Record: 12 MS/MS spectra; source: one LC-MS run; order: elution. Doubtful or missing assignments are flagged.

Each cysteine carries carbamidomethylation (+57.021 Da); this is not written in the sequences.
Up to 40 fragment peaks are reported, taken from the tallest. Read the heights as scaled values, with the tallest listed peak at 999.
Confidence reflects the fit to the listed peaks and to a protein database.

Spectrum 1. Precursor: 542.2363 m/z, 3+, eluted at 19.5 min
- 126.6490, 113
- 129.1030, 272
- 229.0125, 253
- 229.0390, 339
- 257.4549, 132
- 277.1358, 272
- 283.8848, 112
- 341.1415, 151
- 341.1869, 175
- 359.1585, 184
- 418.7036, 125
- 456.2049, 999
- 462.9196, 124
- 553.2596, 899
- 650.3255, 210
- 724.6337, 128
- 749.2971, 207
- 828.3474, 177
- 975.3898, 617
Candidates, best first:
  KDDPPPPEDDENKE (prob. 0.90)
Intensity explained: 64% | Bonds covered: 5 of 13 | Residues whose order the peaks leave open: K1-D3, P7-E8, D9-E14
Annotation: y6 749.2971; y8 975.3898; b3 359.1585; b4 456.2049; b5 553.2596; b5^2 277.1358; b6 650.3255; b3-H2O 341.1415

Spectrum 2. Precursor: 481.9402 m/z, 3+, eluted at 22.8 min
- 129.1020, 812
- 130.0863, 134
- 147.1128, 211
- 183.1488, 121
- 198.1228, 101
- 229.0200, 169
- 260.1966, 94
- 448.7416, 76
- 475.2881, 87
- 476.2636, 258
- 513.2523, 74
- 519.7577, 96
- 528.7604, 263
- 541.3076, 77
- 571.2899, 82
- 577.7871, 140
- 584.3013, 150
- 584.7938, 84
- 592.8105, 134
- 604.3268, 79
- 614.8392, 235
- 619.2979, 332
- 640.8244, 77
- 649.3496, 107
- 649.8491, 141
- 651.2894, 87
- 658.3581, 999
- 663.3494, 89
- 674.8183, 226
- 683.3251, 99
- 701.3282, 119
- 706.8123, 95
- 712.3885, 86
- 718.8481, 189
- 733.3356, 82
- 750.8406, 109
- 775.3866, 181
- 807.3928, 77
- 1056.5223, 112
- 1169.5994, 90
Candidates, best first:
  KSFARIHETNLK (prob. 0.99)
Intensity explained: 53% | Bonds covered: 7 of 11 | Residues whose order the peaks leave open: A4-H7, T9-N10
Annotation: y1 147.1128; y2 260.1966; y4 475.2881; y5 604.3268; y9^2 541.3076; y10^2 614.8392; y11^2 658.3581; b10^2 592.8105; b11^2 649.3496; y1-H2O 129.1020; y1-NH3 130.0863; y11-NH3^2 649.8491; b2-H2O 198.1228; b10-NH3^2 584.3013; prec-NH3^3 476.2636

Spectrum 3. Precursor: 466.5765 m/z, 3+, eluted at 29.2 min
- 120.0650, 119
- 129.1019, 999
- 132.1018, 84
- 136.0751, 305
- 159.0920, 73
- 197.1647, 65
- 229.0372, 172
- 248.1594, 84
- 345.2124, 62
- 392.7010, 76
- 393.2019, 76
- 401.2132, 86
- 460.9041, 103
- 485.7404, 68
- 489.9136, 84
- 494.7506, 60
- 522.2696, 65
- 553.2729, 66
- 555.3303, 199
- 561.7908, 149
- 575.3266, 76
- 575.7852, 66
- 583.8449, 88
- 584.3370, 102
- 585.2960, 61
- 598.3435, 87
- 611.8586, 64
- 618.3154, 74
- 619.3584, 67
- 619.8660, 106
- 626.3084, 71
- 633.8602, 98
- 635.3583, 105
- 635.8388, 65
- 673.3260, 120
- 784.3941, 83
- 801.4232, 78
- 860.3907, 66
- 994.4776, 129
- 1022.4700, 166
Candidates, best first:
  KGSLSRGDWYKT (prob. 0.90)
Intensity explained: 30% | Bonds covered: 3 of 11 | Residues whose order the peaks leave open: K1-D8, W9-Y10
Annotation: y1 120.0650; y2 248.1594; b8 801.4232; b8^2 401.2132; b10^2 575.7852; y8-H2O 994.4776; y11-H2O^2 626.3084; b8-NH3 784.3941; b8-NH3^2 392.7010; b9-NH3^2 485.7404; prec-NH3^3 460.9041; Imm-Y 136.0751; Imm-W 159.0920; b8-NH3^2+i 393.2019

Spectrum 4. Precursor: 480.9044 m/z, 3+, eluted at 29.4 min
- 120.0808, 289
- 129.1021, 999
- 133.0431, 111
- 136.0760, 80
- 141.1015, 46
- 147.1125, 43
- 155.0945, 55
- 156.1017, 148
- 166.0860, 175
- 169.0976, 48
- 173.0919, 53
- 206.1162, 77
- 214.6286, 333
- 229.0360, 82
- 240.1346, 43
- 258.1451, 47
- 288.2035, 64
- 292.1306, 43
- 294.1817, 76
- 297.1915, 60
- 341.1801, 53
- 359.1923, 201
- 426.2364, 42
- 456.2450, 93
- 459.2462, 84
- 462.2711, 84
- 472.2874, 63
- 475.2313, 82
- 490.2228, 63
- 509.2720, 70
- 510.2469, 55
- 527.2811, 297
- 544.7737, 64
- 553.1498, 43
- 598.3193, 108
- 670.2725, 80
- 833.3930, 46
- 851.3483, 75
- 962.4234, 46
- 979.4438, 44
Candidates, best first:
  KDYKAEEDPAKF (prob. 0.90)
Intensity explained: 21% | Bonds covered: 3 of 11 | Residues whose order the peaks leave open: K1-D8, P9-A10
Annotation: y1 166.0860; y2 294.1817; y4 462.2711; b8 979.4438; b8^2 490.2228; prec-NH3^3 475.2313; internal PAK 297.1915; Imm-F 120.0808; Imm-Y 136.0760

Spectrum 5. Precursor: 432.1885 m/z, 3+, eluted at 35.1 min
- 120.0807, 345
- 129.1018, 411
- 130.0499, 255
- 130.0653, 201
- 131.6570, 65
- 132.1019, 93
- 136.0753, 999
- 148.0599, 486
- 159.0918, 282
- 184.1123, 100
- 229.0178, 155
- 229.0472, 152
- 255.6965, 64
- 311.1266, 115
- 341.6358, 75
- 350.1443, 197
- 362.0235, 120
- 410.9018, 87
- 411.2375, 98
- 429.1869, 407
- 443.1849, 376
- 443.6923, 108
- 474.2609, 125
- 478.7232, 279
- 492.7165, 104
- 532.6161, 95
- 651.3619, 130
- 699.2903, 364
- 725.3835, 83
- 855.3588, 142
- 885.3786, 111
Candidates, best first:
  KSCAHDWVYE (prob. 0.90)
Intensity explained: 57% | Bonds covered: 4 of 9 | Residues whose order the peaks leave open: K1-D6
Annotation: y1 148.0599; y2 311.1266; b6 699.2903; b6^2 350.1443; b7 885.3786; b7^2 443.1849; b8^2 492.7165; y1-H2O 130.0499; b4-H2O 429.1869; b6-NH3^2 341.6358; Imm-Y 136.0753; Imm-W 159.0918

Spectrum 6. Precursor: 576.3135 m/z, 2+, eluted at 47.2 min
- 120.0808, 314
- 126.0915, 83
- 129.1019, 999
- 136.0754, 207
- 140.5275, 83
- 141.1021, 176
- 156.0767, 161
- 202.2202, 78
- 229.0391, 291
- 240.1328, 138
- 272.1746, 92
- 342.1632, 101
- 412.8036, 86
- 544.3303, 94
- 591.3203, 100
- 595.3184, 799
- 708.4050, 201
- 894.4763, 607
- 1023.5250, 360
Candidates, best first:
  KEWIPRPPE (prob. 0.99)
Intensity explained: 44% | Bonds covered: 5 of 8 | Residues whose order the peaks leave open: P5-R6, P7-E9
Annotation: y3 342.1632; y5 595.3184; y6 708.4050; y7 894.4763; y8 1023.5250; b2-H2O 240.1328

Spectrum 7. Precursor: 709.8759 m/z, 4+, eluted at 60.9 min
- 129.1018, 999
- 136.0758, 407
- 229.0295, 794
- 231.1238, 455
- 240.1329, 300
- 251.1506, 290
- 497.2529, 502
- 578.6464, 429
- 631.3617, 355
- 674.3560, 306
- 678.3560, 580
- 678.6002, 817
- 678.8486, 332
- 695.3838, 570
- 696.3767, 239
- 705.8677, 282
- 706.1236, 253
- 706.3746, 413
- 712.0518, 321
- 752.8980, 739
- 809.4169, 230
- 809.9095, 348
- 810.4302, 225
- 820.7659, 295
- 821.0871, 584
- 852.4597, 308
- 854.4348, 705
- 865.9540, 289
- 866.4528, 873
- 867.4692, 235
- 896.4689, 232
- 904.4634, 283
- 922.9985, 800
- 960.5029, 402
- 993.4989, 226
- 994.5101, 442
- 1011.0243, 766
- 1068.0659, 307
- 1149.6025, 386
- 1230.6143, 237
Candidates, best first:
  KSRSEQLTDRSEISLLPSDIDRYK (prob. 0.60)
Annotation: y6 809.4169; y8 993.4989; y8^2 497.2529; b15^2 865.9540; y1-H2O 129.1018; Imm-Y 136.0758

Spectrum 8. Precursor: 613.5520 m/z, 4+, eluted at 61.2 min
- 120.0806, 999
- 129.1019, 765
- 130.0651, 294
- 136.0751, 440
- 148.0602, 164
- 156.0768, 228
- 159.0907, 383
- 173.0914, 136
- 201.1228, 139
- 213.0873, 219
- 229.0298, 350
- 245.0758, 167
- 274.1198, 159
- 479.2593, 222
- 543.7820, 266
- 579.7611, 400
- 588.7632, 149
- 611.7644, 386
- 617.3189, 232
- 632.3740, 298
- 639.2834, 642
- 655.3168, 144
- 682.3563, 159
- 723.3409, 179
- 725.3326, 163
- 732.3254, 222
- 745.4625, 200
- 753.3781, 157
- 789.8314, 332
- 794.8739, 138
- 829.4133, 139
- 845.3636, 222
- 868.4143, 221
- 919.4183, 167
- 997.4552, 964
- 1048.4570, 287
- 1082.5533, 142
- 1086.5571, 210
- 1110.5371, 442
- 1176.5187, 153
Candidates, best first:
  KKIFDLQDWTQEDERDKDAA (prob. 0.90)
Intensity explained: 46% | Bonds covered: 9 of 19 | Residues whose order the peaks leave open: I3-D5, D13-A20
Annotation: y8 919.4183; y9 1048.4570; y10 1176.5187; y10^2 588.7632; y11^2 639.2834; y12^2 732.3254; y13^2 789.8314; b2^2 129.1019; b5 632.3740; b6 745.4625; y10-H2O^2 579.7611; y14-NH3^2 845.3636; internal ED 245.0758; Imm-F 120.0806; Imm-W 159.0907

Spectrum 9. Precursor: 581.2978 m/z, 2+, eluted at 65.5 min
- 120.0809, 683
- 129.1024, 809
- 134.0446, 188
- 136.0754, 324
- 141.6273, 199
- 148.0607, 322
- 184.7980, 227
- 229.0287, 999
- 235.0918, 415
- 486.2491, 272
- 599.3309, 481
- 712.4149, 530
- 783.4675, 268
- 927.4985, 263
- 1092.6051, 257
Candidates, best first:
  KGWNILTNSE (prob. 0.99)
Intensity explained: 37% | Bonds covered: 5 of 9 | Residues whose order the peaks leave open: K1-N4, T7-N8
Annotation: y1 148.0607; y2 235.0918; b4 486.2491; b5 599.3309; b6 712.4149; b8 927.4985

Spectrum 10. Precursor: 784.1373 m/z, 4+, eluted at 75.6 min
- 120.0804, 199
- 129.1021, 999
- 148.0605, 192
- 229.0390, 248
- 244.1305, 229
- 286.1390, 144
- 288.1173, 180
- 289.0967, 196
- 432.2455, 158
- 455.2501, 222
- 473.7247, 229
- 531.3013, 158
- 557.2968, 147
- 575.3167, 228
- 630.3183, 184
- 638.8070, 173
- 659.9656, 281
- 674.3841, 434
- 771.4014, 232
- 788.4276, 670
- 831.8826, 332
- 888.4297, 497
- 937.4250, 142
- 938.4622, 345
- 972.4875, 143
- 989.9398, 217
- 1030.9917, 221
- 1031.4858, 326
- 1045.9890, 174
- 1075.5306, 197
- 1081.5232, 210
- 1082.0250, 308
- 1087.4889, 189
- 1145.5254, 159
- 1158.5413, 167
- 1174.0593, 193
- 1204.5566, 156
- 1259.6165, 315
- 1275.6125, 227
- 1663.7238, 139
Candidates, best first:
  KTFPTVNPSTGEVICQVAEGDKEDVDKAV (prob. 0.90)
Intensity explained: 56% | Bonds covered: 12 of 28 | Residues whose order the peaks leave open: K1-T5, P8-S9, G11-E12, C15-V17, G20-V25, D26-V29
Annotation: y4 432.2455; y10 1075.5306; y11 1204.5566; y12 1275.6125; y15^2 831.8826; y16^2 888.4297; y19^2 1030.9917; y20^2 1081.5232; b5 575.3167; b6 674.3841; b7 788.4276; b12 1259.6165; b12^2 630.3183; b7-NH3 771.4014; internal DK 244.1305; internal PST 286.1390; internal TGE 288.1173; internal CQ 289.0967; Imm-F 120.0804; y19^2+i 1031.4858; y20^2+i 1082.0250

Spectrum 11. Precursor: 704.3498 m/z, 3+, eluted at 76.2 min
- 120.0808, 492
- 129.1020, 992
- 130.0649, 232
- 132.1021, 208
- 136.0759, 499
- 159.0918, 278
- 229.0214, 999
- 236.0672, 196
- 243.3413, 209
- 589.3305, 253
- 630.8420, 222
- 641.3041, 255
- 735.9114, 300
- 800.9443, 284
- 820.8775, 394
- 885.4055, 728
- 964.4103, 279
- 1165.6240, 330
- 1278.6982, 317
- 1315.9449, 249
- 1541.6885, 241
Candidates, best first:
  KNVDLLSDM[+15.9949]VQEHDEPIL (prob. 0.60)
Annotation: y1 132.1021; y13 1541.6885; b14^2 820.8775; b15^2 885.4055

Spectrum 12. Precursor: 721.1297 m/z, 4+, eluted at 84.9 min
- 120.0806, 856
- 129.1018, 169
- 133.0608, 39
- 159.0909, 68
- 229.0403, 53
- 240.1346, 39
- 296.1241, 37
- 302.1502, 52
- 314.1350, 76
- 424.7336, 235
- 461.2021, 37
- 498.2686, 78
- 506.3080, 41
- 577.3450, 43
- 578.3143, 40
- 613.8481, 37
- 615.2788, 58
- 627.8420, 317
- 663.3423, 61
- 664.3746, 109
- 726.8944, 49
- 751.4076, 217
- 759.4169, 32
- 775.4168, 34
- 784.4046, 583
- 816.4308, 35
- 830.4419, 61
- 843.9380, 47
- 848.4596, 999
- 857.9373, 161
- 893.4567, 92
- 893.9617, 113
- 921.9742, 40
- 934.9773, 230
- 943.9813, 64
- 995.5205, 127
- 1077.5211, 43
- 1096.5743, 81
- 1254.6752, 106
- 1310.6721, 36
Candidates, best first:
  KETVSQRPGATVPTDFATFPSSAFLRA (prob. 0.90)
Intensity explained: 85% | Bonds covered: 11 of 26 | Residues whose order the peaks leave open: K1-V12, P13-T14, F24-A27
Annotation: y4 506.3080; y5 577.3450; y6 664.3746; y7 751.4076; y8 848.4596; y8^2 424.7336; y9 995.5205; y9^2 498.2686; y10 1096.5743; b12 1254.6752; b12^2 627.8420; b14^2 726.8944; b15^2 784.4046; b16^2 857.9373; b17^2 893.4567; b18^2 943.9813; y8-H2O 830.4419; b2-H2O 240.1346; b18-H2O^2 934.9773; internal PTD-H2O 296.1241; internal PTD 314.1350; internal PTDF 461.2021; Imm-F 120.0806; b17^2+i 893.9617

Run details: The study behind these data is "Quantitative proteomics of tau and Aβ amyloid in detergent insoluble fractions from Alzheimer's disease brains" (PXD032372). The origin of the sample is Homo sapiens. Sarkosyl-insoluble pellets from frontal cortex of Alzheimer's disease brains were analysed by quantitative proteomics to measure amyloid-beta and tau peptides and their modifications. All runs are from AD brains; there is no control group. Sample conditions: material: frontal cortex; clinical group: Alzheimer's disease. Digestion enzyme: Lys-N. MS2 spectra: HCD, acquired on Orbitrap Eclipse.